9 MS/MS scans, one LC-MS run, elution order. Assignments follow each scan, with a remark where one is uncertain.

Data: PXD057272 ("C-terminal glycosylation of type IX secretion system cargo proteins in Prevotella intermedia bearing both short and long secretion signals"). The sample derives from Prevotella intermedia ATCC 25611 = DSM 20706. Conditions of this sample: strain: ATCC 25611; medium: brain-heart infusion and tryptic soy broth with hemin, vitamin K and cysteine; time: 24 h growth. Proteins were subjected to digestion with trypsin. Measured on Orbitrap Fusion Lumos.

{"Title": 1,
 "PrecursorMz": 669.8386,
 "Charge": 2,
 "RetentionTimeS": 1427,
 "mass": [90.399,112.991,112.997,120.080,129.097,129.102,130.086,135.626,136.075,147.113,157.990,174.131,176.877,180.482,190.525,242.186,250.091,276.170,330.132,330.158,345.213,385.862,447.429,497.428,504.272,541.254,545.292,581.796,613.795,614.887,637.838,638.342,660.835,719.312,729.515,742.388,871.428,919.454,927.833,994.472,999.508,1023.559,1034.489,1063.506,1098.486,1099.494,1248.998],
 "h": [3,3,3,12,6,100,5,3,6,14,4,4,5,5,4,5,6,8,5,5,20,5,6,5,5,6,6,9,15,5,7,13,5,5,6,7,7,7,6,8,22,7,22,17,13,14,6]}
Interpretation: FKGSNM[Oxidation]LGE[Methyl]PTK
Est. probability: 0.40
Not ruled out: anything else (prob. 0.60)
Assignments: 120.08: immonium F | 129.10: y(1)-H2O | 130.09: y(1)-NH3 | 147.11: y(1) | 276.17: b(2) | 345.21: y(3) | 545.29: y(5) | 637.84: precursor-CH4SO(2+) | 660.84: precursor-H2O(2+) | 919.45: y(8) | 994.47: b(9) | 999.51: y(10)-CH4SO | 1063.51: y(10)

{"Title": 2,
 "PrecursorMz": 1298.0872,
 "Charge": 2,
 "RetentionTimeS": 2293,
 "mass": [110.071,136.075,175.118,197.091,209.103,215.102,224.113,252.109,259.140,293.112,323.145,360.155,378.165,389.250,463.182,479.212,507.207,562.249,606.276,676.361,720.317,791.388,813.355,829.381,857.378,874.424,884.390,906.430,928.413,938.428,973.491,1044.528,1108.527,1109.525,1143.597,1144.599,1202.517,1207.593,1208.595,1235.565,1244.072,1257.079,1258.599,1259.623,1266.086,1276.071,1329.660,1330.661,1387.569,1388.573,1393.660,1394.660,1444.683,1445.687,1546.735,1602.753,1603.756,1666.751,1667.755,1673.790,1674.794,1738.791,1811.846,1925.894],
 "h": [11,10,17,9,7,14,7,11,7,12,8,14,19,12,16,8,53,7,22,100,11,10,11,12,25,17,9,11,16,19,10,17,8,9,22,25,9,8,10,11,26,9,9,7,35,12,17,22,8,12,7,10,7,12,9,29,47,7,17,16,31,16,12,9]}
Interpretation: ASYEVNH[Carbamidomethyl]AGTDADVAVM[Oxidation]DGTELTR
Est. probability: 0.35
Not ruled out: anything else (prob. 0.65)
Assignments: 110.07: immonium H | 136.08: immonium Y | 175.12: y(1) | 259.14: y(2)-NH3 | 323.15: int. H[Carbamidomethyl]AG | 389.25: y(3) | 479.21: int. SYEV | 676.36: y(6) | 791.39: y(7) | 829.38: b(16)(2+) | 874.42: y(8)-CH4SO | 938.43: y(8) | 973.49: y(9)-CH4SO | 1044.53: y(10)-CH4SO | 1108.53: y(10) | 1109.53: y(10)+i | 1143.60: y(11)-CH4SO | 1144.60: y(11)-CH4SO+i | 1202.52: b(11) | 1207.59: y(11) | 1208.60: y(11)+i | 1266.09: precursor-CH4SO(2+) | 1329.66: y(13)-CH4SO | 1330.66: y(13)-CH4SO+i | 1388.57: b(13) | 1393.66: y(13) | 1394.66: y(13)+i | 1444.68: y(14)-CH4SO | 1602.75: y(16)-CH4SO | 1603.76: y(16)-CH4SO+i | 1666.75: y(16) | 1673.79: y(17)-CH4SO | 1674.79: y(17)-CH4SO+i

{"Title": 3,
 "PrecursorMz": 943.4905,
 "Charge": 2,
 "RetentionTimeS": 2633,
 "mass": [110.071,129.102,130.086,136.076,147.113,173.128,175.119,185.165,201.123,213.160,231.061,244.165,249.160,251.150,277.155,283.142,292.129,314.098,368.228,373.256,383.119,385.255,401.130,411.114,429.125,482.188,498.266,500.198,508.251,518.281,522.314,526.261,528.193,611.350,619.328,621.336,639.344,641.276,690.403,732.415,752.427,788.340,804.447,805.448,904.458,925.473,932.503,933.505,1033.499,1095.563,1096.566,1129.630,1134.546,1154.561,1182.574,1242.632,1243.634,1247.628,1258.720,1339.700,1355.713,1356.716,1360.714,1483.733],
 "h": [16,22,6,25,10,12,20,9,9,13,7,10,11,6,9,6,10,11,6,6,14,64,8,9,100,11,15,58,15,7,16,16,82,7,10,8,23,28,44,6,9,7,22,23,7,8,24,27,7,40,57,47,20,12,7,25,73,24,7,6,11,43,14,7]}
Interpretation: SITSHLITEGDITDE[Methyl]LK
Est. probability: 0.85
Not ruled out: anything else (prob. 0.15)
Intensity explained: 22%
Assignments: 110.07: immonium H | 129.10: y(1)-H2O | 130.09: y(1)-NH3 | 147.11: y(1) | 173.13: a(2) | 201.12: b(2) | 498.27: a(5) | 508.25: b(5)-H2O | 518.28: y(4) | 526.26: b(5) | 611.35: a(6) | 619.33: y(5) | 621.34: b(6)-H2O | 639.34: b(6) | 732.42: y(6) | 752.43: b(7) | 904.46: y(8) | 1033.50: y(9) | 1134.55: y(10) | 1154.56: b(11) | 1247.63: y(11) | 1360.71: y(12) | 1483.73: b(14)

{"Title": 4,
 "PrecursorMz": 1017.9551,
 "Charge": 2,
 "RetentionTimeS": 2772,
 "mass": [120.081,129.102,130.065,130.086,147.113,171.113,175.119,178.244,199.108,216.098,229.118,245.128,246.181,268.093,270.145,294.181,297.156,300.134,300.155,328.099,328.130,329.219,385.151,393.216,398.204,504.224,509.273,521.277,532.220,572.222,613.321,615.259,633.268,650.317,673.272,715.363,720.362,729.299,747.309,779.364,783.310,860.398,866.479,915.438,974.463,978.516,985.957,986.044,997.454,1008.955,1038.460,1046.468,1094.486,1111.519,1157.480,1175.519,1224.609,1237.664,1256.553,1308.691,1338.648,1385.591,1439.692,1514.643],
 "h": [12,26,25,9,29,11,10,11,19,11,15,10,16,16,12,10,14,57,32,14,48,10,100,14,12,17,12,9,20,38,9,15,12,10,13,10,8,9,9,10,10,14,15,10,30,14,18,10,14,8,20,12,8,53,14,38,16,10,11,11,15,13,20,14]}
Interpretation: [Delta:H(2)C(2)]-DWGFTNIHC[Carbamidomethyl]VEEQM[Oxidation]VK
Est. probability: 0.90
Not ruled out: -
Intensity explained: 67%
Assignments: 120.08: immonium F | 129.10: y(1)-H2O | 130.09: y(1)-NH3 | 147.11: y(1) | 216.10: int. TN | 229.12: int. VE | 246.18: y(2) | 300.13: a(2) | 328.13: b(2) | 329.22: y(3)-CH4SO | 385.15: b(3) | 393.22: y(3) | 504.22: a(4) | 521.28: y(4) | 532.22: b(4) | 615.26: b(5)-H2O | 633.27: b(5) | 650.32: y(5) | 715.36: y(6)-CH4SO | 729.30: b(6)-H2O | 747.31: b(6) | 779.36: y(6) | 860.40: b(7) | 974.46: y(8)-CH4SO | 985.96: precursor-CH4SO(2+) | 997.45: b(8) | 1008.96: precursor-H2O(2+) | 1038.46: y(8) | 1111.52: y(9)-CH4SO | 1157.48: b(9) | 1175.52: y(9) | 1224.61: y(10)-CH4SO | 1256.55: b(10) | 1338.65: y(11)-CH4SO | 1385.59: b(11) | 1439.69: y(12)-CH4SO | 1514.64: b(12)

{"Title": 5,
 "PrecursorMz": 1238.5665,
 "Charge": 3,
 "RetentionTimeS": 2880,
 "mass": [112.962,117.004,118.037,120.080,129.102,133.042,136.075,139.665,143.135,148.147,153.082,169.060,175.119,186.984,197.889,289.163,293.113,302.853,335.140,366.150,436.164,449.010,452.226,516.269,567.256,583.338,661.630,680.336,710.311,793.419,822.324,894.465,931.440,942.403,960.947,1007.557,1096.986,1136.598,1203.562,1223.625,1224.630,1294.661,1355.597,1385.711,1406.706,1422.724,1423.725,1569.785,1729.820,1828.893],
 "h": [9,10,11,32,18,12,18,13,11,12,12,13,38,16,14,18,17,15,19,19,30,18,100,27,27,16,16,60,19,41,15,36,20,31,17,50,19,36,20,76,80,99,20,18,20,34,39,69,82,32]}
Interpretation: ANPNHTGKEEYNYFM[Oxidation]AVC[Carbamidomethyl]FQASELTILDYNR via the M+2 peak
Est. probability: 0.98
Not ruled out: -
Intensity explained: 76%
Assignments: 120.08: immonium F | 133.04: immonium C(cam) | 136.08: immonium Y | 169.06: b(2)-NH3 | 175.12: y(1) | 289.16: y(2) | 293.11: int. EY | 366.15: int. FM[Oxidation]A | 436.16: int. C[Carbamidomethyl]FQ | 452.23: y(3) | 567.26: y(4) | 680.34: y(5) | 793.42: y(6) | 894.47: y(7) | 931.44: b(9)-H2O | 942.40: b(16)(2+) | 1007.56: y(8) | 1136.60: y(9) | 1223.63: y(10) | 1224.63: y(10)+i | 1294.66: y(11) | 1355.60: b(12) | 1422.72: y(12) | 1423.73: y(12)+i | 1569.79: y(13) | 1729.82: y(14) | 1828.89: y(15)

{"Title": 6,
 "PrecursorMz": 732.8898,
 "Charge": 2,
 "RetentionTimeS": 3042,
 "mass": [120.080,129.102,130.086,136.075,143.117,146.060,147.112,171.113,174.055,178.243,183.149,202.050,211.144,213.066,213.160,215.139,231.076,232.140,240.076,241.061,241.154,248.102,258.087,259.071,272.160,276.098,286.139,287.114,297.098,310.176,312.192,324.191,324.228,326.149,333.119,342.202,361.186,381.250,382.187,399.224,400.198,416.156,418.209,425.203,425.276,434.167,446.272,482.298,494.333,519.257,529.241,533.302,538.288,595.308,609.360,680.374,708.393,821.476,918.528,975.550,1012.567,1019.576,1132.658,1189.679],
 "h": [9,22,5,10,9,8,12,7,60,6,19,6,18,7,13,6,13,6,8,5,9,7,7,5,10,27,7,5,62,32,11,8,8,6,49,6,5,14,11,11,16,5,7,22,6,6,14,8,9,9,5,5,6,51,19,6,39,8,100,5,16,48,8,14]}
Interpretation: GW[Dioxidation]GITPIIGIDYK
Est. probability: 0.90
Not ruled out: -
Intensity explained: 64%
Assignments: 129.10: y(1)-H2O | 130.09: y(1)-NH3 | 136.08: immonium Y | 143.12: int. GI-CO | 147.11: y(1) | 171.11: int. GI | 183.15: int. PI-CO | 211.14: int. PI | 215.14: int. IT | 248.10: a(2) | 258.09: b(2)-H2O | 272.16: int. GIT | 276.10: b(2) | 286.14: int. GID | 310.18: y(2) | 312.19: int. ITP | 324.23: int. PII | 333.12: b(3) | 381.25: int. PIIG | 399.22: int. IGID | 425.20: y(3) | 425.28: int. ITPI | 494.33: int. PIIGI | 529.24: b(5)-H2O | 538.29: y(4) | 595.31: y(5) | 609.36: int. PIIGID | 708.39: y(6) | 821.48: y(7) | 918.53: y(8) | 1019.58: y(9) | 1132.66: y(10) | 1189.68: y(11)

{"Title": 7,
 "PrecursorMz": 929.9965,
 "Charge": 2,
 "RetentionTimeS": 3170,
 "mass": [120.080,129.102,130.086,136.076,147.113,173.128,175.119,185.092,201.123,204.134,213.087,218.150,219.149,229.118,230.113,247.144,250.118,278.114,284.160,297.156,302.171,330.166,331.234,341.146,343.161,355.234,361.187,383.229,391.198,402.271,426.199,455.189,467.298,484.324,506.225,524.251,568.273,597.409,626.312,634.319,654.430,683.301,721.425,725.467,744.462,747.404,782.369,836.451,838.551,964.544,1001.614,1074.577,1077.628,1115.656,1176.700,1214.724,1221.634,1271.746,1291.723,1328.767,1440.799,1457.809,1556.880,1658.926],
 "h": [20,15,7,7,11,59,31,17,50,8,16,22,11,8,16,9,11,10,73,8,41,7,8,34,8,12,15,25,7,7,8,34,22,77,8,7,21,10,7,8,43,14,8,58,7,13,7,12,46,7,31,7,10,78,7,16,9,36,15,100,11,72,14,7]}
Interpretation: [Delta:H(2)C(2)]-DAQNIDVLKDTFAAIAK
Est. probability: 0.90
Not ruled out: -
Intensity explained: 25%
Assignments: 120.08: immonium F | 129.10: y(1)-H2O | 130.09: y(1)-NH3 | 147.11: y(1) | 185.09: a(2) | 201.12: y(2)-NH3 | 213.09: b(2) | 218.15: y(2) | 331.23: y(3) | 341.15: b(3) | 343.16: int. NID | 391.20: int. TFAA | 402.27: y(4) | 455.19: b(4) | 568.27: b(5) | 683.30: b(6) | 721.43: y(7) | 782.37: b(7) | 836.45: y(8) | 964.54: y(9) | 1077.63: y(10) | 1176.70: y(11) | 1291.72: y(12)

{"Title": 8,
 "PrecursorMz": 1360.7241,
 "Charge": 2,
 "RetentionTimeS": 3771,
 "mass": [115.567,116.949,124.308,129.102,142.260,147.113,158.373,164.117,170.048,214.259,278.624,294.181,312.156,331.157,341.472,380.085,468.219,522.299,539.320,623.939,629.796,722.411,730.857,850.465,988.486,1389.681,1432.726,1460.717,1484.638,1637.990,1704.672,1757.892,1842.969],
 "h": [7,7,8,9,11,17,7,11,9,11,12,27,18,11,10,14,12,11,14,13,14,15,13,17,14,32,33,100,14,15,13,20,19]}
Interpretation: QNS[Dehydrated]RPYLFSNSLAPSIIGASLEVFK
Est. probability: 0.20
Not ruled out: QNSRPYLFSNS[Dehydrated]LAPSIIGASLEVFK (prob. 0.10); QNSRPYLFS[Dehydrated]NSLAPSIIGASLEVFK (prob. 0.10); anything else (prob. 0.60)
Localization is not certain.
Assignments under the best match: 129.10: y(1)-H2O | 147.11: y(1) | 294.18: y(2) | 522.30: y(4) | 539.32: int. PSIIGA | 722.41: y(6) | 730.86: b(13)(2+) | 850.47: y(8) | 988.49: b(8) | 1389.68: b(12) | 1432.73: a(13) | 1460.72: b(13) | 1757.89: b(16)

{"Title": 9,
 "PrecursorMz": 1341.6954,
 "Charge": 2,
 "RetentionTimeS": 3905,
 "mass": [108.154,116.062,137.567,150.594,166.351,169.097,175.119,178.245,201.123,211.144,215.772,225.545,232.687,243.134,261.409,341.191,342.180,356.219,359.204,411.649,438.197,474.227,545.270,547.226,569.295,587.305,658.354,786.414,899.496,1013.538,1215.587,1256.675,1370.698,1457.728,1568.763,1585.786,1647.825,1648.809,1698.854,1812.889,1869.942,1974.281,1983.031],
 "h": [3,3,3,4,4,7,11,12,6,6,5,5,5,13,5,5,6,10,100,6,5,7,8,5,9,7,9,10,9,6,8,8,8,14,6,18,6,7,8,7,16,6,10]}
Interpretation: unknown